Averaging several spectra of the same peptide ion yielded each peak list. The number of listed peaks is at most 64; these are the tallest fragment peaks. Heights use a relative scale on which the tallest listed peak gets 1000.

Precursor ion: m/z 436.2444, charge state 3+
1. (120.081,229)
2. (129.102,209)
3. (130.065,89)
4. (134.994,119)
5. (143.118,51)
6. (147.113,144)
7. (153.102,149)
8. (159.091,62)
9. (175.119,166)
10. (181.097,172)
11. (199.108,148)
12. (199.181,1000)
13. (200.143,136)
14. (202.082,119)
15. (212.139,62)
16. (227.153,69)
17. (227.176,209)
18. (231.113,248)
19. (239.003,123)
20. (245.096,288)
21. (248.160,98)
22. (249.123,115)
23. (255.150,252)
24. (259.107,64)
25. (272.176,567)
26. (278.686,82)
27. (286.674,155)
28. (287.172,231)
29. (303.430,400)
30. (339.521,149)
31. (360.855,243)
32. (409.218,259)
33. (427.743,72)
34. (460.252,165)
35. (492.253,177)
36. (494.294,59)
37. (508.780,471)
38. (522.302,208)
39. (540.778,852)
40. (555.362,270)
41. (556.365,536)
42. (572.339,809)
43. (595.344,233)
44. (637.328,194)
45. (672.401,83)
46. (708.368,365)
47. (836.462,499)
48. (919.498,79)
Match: LLPM[Oxidation]KADIFSR
Reliability: very high, 99%
PTMs: oxidation on M4
Elemental formula: C59H99N15O16S
Share of listed intensity explained: 45%
Cleavages seen: 8 of 10
Source protein: Poly-beta-1,6-N-acetyl-D-glucosamine N-deacetylase (pgaB, P75906)
Taxon: Escherichia coli
Peak identities: 199.181 a(2), 540.778 y(9)++, 836.462 y(7), 508.780 y(9)-CH4SO++, 708.368 y(6), 409.218 y(3), 360.855 y(9)+++, 120.081 immonium F, 227.176 b(2), 522.302 y(4), 637.328 y(5), 492.253 y(8)++, 175.119 y(1), 460.252 y(8)-CH4SO++, 919.498 y(8)-CH4SO

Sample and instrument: This one is from Escherichia coli. Peptide fragmentation: HCD.